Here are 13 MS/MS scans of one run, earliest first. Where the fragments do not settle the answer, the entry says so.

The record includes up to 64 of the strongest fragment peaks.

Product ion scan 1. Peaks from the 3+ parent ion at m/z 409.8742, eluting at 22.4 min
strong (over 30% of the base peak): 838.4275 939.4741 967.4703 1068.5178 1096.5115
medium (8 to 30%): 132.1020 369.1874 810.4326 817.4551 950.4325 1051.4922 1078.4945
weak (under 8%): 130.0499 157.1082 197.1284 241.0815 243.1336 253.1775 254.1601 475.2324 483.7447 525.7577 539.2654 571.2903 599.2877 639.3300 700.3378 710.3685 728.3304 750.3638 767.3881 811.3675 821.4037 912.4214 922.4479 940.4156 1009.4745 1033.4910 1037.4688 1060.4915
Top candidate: RPDNRAGAEEL [99%]
Modifications: none | Precursor error: +0.3 ppm | Cleavages seen: 8 of 10 | Order not fixed by the main ion series: R1-P2, N4-R5
Peaks accounted for:
y1 132.1020
b2 254.1601
b3 369.1874
b5 639.3300
b6 710.3685
b7 767.3881
b8 838.4275
b9 967.4703
b10 1096.5115
y2-H2O 243.1336
b7-NH3 750.3638
b8-NH3 821.4037
b9-H2O²⁺ 475.2324
b10-H2O 1078.4945
a8 810.4326
a9 939.4741
a10 1068.5178

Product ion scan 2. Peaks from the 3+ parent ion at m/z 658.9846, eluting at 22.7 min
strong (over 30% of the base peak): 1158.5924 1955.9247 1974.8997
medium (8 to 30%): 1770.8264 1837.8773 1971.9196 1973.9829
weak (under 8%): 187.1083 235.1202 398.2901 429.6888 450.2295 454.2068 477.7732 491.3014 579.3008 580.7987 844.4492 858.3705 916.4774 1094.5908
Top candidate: unassigned

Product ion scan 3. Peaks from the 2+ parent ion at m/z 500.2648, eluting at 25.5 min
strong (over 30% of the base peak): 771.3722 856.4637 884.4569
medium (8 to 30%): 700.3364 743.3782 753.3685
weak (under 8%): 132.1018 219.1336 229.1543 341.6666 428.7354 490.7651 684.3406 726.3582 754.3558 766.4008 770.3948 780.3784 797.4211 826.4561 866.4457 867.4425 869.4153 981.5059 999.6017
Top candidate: SPRGTGSGALP [90%]
Modifications: none | Precursor error: +0.5 ppm | Cleavages seen: 3 of 10 | Order not fixed by the main ion series: S1-G8
Peaks accounted for:
y2 229.1543
b8 700.3364
b9 771.3722
b10 884.4569
y9-H2O 797.4211
b8-H2O²⁺ 341.6666
b9-H2O 753.3685
b9-NH3 754.3558
b10-H2O 866.4457
b10-NH3 867.4425
a9 743.3782
a10 856.4637

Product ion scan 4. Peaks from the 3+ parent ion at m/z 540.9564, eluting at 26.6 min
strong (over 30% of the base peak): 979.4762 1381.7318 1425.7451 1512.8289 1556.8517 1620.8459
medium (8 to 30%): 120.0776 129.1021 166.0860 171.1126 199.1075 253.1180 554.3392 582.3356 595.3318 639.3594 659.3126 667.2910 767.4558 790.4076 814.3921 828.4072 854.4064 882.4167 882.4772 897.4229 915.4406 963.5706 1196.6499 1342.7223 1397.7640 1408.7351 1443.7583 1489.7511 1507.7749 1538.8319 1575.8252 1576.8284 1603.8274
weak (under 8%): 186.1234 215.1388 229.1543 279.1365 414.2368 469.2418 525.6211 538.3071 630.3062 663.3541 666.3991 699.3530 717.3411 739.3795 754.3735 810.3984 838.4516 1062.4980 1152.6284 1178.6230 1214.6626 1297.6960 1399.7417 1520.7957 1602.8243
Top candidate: TPRNIGKDGKFQM(ox)L [99%]
Modifications: oxidation on M13 | Precursor error: +1.2 ppm | Cleavages seen: 8 of 13 | Order not fixed by the main ion series: T1-P2, R3-I5, G9-F11
Peaks accounted for:
y2 279.1365
y6 739.3795
y7 854.4064
b2 199.1075
b5 582.3356
b6 639.3594
b7 767.4558
b8 882.4772
b11 1214.6626
b12 1342.7223
b13 1489.7511
y2-CH4SO 215.1388
y7-CH4SO 790.4076
b11-H2O 1196.6499
b12-NH3²⁺ 663.3541
a2 171.1126
a5 554.3392
p 1620.8459
Probably co-isolated: TPSKPTSESF, charge 2, m/z 540.76; its peaks: y1 166.0860, y2 253.1180, b4 414.2368, y6 667.2910, b8 828.4072, y8 882.4167, b9 915.4406, y9 979.4762

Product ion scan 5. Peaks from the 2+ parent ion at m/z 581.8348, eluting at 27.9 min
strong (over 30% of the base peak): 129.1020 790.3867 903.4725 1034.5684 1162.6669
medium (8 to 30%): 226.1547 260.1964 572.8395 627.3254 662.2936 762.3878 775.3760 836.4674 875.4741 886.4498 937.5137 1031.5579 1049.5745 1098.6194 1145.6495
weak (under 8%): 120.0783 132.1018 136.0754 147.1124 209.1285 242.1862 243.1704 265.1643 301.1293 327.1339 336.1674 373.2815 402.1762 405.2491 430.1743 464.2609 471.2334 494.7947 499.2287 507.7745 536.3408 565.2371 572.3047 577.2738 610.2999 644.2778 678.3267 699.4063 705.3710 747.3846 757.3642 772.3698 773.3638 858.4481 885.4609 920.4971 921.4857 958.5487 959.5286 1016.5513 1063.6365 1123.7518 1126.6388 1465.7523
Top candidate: KPTHYYIKI [99%]
Modifications: none | Precursor error: +0.4 ppm | Cleavages seen: 8 of 8 | Order not fixed by the main ion series: none
Peaks accounted for:
y1 132.1018
y2 260.1964
y3 373.2815
y4 536.3408
y5 699.4063
y6 836.4674
y7 937.5137
y8 1034.5684
b2 226.1547
b4 464.2609
b5 627.3254
b6 790.3867
b7 903.4725
b8 1031.5579
y2-H2O 242.1862
y2-NH3 243.1704
y8-H2O 1016.5513
b2-NH3 209.1285
b5-NH3 610.2999
b6-H2O 772.3698
b6-NH3 773.3638
b7-H2O 885.4609
b7-NH3 886.4498
b8-NH3²⁺ 507.7745
a6 762.3878
a7 875.4741
p 1162.6669
int(HY) 301.1293
int(YY) 327.1339
int(PTH) 336.1674
int(THY) 402.1762
int(YIK) 405.2491
int(PTHY) 499.2287
int(THYY) 565.2371
int(HYYI) 577.2738
int(PTHYY) 662.2936
int(PTHYYI) 775.3760
immonium Y 136.0754

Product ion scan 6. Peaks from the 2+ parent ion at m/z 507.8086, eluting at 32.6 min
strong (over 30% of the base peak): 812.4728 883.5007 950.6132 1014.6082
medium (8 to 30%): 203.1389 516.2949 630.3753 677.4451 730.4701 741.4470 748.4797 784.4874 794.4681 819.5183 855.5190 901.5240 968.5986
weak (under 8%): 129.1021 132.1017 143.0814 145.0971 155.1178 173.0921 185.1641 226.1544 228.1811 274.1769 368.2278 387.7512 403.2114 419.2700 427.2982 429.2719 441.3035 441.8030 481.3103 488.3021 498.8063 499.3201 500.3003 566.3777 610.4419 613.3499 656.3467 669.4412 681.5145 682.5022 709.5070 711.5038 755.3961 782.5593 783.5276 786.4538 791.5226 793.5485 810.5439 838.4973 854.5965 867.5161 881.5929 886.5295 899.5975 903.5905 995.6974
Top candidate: RVM(ox)LPKAAL [90%]
Modifications: oxidation on M3 | Precursor error: -2.9 ppm | Cleavages seen: 6 of 8 | Order not fixed by the main ion series: R1-M3
Peaks accounted for:
y1 132.1017
y2 203.1389
y3 274.1769
y5 499.3201
b3 403.2114
b4 516.2949
b5 613.3499
b6 741.4470
b7 812.4728
b8 883.5007
b6-CH4SO 677.4451
b7-CH4SO 748.4797
b7-H2O 794.4681
b8-CH4SO 819.5183
a2 228.1811
a4 488.3021
a7 784.4874
a8 855.5190
p-H2O²⁺ 498.8063
p 1014.6082
int(PKAA) 368.2278
Probably co-isolated: IVRKLVTAL, charge 2, m/z 506.85; its peaks: b5 610.4419, b6 709.5070, b8 881.5929, y8 899.5975

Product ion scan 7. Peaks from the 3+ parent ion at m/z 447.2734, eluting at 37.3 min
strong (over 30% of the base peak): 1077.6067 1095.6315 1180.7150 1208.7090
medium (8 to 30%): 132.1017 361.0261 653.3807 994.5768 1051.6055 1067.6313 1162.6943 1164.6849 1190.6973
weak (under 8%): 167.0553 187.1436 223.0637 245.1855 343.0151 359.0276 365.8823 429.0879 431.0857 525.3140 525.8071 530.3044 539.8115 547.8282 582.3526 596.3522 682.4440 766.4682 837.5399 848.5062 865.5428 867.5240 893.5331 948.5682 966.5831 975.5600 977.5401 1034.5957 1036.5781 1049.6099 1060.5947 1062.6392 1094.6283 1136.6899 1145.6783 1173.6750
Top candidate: RPRKDLVETLL [99%]
Modifications: none | Precursor error: +0.0 ppm | Cleavages seen: 6 of 10 | Order not fixed by the main ion series: R1-D5
Peaks accounted for:
y1 132.1017
y2 245.1855
b5 653.3807
b6 766.4682
b7 865.5428
b8 994.5768
b9 1095.6315
b10 1208.7090
b7-NH3 848.5062
b9-H2O 1077.6067
b10-H2O 1190.6973
a7 837.5399
a8 966.5831
a9 1067.6313
a10 1180.7150

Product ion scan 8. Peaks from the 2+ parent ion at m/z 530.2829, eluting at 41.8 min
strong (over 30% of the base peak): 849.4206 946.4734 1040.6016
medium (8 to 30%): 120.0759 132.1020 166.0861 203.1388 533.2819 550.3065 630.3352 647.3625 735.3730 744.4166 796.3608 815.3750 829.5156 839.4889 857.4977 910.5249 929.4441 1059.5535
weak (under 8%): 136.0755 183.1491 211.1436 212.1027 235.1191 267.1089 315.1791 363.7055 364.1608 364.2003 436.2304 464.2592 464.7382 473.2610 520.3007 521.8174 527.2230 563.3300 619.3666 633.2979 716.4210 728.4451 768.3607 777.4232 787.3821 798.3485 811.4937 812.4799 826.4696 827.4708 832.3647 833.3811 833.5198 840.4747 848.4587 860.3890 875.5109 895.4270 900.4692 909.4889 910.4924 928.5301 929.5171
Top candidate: LPNGDRAGFL [95%]
Modifications: none | Precursor error: +0.3 ppm | Cleavages seen: 5 of 9 | Order not fixed by the main ion series: G4-D5, R6-F9
Peaks accounted for:
y1 132.1020
y5 563.3300
y7 735.3730
y8 849.4206
y9 946.4734
b2 211.1436
b9²⁺ 464.7382
y9-NH3 929.4441
b4-H2O 364.2003
a2 183.1491
p 1059.5535

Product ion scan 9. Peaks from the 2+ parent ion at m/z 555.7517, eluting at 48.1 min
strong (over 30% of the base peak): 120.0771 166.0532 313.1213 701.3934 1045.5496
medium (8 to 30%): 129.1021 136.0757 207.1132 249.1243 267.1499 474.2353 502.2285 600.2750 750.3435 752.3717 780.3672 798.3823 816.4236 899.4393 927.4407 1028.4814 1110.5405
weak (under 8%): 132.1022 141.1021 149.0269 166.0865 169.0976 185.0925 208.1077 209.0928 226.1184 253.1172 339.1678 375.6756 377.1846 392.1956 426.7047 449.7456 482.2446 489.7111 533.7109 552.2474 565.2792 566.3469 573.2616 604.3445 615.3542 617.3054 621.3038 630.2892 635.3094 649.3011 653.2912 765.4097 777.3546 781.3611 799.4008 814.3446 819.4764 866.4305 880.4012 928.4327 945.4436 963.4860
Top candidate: QPAPPSGYFM(ox) [95%]
Modifications: oxidation on M10 | Precursor error: +3.3 ppm | Cleavages seen: 5 of 9 | Order not fixed by the main ion series: Q1-P2, P4-G7
Peaks accounted for:
y1 166.0532
y2 313.1213
y7 814.3446
b2 226.1184
b7 635.3094
b8 798.3823
b9 945.4436
y2-CH4SO 249.1243
y6-CH4SO 653.2912
y7-CH4SO 750.3435
b2-H2O 208.1077
b2-NH3 209.0928
b4-NH3 377.1846
b5-NH3 474.2353
b7-H2O 617.3054
b8-H2O 780.3672
b9-H2O 927.4407
int(PPSG) 339.1678
int(PPSGY) 502.2285
int(PSGYF) 552.2474
int(PPSGYF) 649.3011
immonium Y 136.0757

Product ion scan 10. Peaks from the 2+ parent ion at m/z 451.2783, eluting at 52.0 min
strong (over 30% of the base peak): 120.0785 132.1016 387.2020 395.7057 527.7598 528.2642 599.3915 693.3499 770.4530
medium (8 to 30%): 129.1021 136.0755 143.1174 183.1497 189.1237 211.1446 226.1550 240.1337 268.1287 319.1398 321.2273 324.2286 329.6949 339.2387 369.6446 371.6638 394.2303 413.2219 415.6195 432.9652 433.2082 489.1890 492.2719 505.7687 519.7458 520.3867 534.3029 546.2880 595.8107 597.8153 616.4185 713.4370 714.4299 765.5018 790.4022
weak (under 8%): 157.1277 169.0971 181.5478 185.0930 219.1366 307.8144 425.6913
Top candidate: KPLLFNGL [85%]; alternatively anything else [15%]
Modifications: none | Precursor error: -1.4 ppm | Cleavages seen: 5 of 7 | Order not fixed by the main ion series: K1-P2, L4-F5
Peaks accounted for:
y1 132.1016
y2 189.1237
b2 226.1550
b3 339.2387
b5 599.3915
b6 713.4370
b7 770.4530
y4-NH3 433.2082
y5-NH3 546.2880
b3-H2O 321.2273
int(FNG) 319.1398
int(PLL) 324.2286
immonium F 120.0785

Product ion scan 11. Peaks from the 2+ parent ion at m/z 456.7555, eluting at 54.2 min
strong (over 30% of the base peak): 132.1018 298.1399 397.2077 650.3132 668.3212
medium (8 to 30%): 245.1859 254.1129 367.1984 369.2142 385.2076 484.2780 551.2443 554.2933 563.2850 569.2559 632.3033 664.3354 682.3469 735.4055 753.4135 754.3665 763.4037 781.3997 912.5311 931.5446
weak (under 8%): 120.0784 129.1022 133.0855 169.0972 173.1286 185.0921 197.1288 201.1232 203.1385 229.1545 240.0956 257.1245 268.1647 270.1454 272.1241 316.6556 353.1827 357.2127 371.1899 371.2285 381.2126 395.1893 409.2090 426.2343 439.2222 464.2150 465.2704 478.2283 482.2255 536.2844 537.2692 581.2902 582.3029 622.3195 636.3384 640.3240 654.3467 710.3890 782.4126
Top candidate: VPAEPSSLL [90%]
Modifications: none | Precursor error: +0.1 ppm | Cleavages seen: 6 of 8 | Order not fixed by the main ion series: V1-P2, P5-S6
Peaks accounted for:
y1 132.1018
y2 245.1859
b2 197.1288
b3 268.1647
b4 397.2077
b6 581.2902
b7 668.3212
b8 781.3997
b6-H2O 563.2850
b7-H2O 650.3132
b8-H2O 763.4037
a4 369.2142
a7 640.3240
a8 753.4135
int(PA) 169.0972
int(SL-CO) 173.1286
int(PS) 185.0921
int(SL) 201.1232
int(PSS-H2O) 254.1129
int(PSS) 272.1241
int(PAE) 298.1399
int(PSSL) 385.2076
int(PAEP) 395.1893
int(PAEPS) 482.2255
int(PAEPSS) 569.2559

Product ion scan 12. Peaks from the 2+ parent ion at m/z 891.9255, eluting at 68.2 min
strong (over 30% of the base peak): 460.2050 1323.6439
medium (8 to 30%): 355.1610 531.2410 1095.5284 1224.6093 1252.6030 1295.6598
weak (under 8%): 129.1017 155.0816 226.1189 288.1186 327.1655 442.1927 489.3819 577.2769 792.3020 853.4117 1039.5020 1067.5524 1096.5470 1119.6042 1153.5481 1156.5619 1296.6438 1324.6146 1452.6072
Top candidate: LDSRSFFWNVAPGAES [90%]
Modifications: none | Precursor error: -0.5 ppm | Cleavages seen: 5 of 15 | Order not fixed by the main ion series: L1-F7, P12-S16
Peaks accounted for:
y5 460.2050
y6 531.2410
b7 853.4117
b8 1039.5020
b9 1153.5481
b9²⁺ 577.2769
b10 1252.6030
b11 1323.6439
y3-H2O 288.1186
y5-H2O 442.1927
a10 1224.6093
a11 1295.6598
int(PG) 155.0816
int(APG) 226.1189
int(PGAE) 355.1610

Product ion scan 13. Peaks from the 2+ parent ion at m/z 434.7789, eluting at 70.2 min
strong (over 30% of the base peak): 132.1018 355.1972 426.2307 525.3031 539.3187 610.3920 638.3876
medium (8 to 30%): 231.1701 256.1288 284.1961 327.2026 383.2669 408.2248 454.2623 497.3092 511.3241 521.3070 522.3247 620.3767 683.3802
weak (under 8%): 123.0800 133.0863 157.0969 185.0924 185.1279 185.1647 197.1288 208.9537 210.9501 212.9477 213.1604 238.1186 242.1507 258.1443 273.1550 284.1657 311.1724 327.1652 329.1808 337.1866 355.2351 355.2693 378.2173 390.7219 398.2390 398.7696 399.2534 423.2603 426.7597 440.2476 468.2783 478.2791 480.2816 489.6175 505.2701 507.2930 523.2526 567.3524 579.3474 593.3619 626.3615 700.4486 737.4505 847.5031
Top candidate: VPSAVALVL [95%]
Modifications: none | Precursor error: +0.3 ppm | Cleavages seen: 6 of 8 | Order not fixed by the main ion series: V1-P2, S3-A4
Peaks accounted for:
y1 132.1018
y2 231.1701
b2 197.1288
b4 355.1972
b5 454.2623
b6 525.3031
b7 638.3876
b8 737.4505
y2-H2O 213.1604
b4-H2O 337.1866
b6-H2O 507.2930
b7-H2O 620.3767
a4 327.2026
a6 497.3092
a7 610.3920
int(PS-CO) 157.0969
int(PS) 185.0924
int(AL) 185.1279
int(PSA-H2O) 238.1186
int(AVA) 242.1507
int(PSA) 256.1288
int(SAV) 258.1443
int(VAL) 284.1961
int(SAVA) 329.1808
int(AVAL) 355.2351
int(VALV) 383.2669
int(PSAVAL) 539.3187

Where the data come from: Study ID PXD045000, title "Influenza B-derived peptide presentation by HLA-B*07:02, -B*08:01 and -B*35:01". Species: Homo sapiens. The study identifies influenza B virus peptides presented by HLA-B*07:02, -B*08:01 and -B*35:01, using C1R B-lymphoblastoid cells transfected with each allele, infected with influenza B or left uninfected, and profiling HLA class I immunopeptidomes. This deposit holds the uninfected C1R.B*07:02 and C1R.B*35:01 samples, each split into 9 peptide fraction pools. Recorded for this sample: strain: C1R.B*07:02; material: B-lymphoblastoid cells; genotype: transfected with HLA-B*07:02; treatment: uninfected; extract: HLA class I peptides immunopurified with W6/32 antibody; fraction: pool 8. No protease step here; the peptides were measured undigested. Measurements were performed with Q Exactive as the instrument.